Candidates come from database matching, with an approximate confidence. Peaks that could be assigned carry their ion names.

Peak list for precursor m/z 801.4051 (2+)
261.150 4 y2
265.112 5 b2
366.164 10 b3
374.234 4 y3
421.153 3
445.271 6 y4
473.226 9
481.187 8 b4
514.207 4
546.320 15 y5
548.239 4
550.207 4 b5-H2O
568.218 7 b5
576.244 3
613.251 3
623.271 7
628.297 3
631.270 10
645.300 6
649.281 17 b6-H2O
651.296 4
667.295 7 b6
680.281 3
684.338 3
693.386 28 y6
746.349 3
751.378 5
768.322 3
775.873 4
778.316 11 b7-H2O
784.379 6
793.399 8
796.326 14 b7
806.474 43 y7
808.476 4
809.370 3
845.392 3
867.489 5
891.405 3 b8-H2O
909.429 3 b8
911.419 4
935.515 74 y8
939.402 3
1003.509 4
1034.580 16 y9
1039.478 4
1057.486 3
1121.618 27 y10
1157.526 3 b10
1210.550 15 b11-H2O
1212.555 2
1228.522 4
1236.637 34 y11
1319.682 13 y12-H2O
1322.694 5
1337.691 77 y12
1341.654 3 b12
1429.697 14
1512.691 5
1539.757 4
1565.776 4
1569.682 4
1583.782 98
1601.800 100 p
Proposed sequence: TYTDSVELFTALNK - 99%
Modifications: none
Formula: C72H112N16O25
Calculated mass: 1600.7985 Da
Precursor mass error: -1.8 ppm
Explained intensity: 68%
Cleavages seen: 11 of 13
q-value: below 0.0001
Protein's organism: Periconia digitata
Order not fixed by the main ion series: T1-Y2, N13-K14

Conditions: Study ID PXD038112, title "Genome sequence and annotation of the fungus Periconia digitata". Sample organism: Periconia digitata. Experimental condition: strain: Y3 (CNCM I-4278); material: mycelium. Digestion enzyme: trypsin. Mass spectrometer used: timsTOF Pro.